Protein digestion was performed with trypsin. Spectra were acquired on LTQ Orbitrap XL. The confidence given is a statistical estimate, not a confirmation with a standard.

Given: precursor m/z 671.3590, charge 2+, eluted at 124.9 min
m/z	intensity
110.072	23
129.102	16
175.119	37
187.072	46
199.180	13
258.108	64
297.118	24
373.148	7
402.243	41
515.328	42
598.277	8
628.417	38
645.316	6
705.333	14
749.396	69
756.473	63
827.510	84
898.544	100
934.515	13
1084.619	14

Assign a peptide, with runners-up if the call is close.
ADAGEAAQLIQVR
P(correct): 0.99

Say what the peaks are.
y8+ = 898.54; y7+ = 827.51; b3+ = 258.11; y6+ = 756.47; b2+ = 187.07; y4+ = 515.33; y3+ = 402.24; y5+ = 628.42; y1+ = 175.12; b4-H2O+ = 297.12; y10+ = 1084.62

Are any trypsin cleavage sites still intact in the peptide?
No site was missed.

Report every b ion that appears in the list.
b2 and b3.